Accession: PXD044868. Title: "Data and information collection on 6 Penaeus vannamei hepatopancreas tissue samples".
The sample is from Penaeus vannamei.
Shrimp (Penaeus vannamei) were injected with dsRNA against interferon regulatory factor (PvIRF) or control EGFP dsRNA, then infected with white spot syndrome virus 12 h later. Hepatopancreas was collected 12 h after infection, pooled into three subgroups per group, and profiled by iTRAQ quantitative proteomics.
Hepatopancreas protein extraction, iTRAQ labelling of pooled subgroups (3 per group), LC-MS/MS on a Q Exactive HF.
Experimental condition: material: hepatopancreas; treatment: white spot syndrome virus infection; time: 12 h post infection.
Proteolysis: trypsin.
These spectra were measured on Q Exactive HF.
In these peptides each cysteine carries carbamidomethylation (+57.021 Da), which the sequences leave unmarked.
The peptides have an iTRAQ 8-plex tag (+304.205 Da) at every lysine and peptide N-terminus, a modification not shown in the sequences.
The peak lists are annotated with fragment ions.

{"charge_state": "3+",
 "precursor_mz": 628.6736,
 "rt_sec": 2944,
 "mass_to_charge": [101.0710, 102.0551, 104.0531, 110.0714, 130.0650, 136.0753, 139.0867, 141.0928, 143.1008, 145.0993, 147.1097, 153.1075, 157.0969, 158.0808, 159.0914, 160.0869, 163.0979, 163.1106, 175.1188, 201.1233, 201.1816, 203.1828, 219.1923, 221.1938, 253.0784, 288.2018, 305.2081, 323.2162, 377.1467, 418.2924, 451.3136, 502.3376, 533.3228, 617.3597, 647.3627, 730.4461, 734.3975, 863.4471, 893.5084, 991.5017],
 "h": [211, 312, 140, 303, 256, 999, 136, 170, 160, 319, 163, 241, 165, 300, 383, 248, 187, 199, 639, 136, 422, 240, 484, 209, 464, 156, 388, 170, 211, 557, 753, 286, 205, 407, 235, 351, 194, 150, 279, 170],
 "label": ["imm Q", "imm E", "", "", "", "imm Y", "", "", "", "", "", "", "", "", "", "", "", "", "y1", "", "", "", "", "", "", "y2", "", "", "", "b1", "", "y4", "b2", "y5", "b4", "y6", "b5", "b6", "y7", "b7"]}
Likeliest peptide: IDGGSEQYIDTLIR [firm]
Modified residues: only the fixed ones
Chemical formula: C75[13C]7H134N21[15N]O28
Precursor mass error: +2.5 ppm
Bond coverage: 11 of 13
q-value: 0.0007
Order not shown by the fragments: T11-L12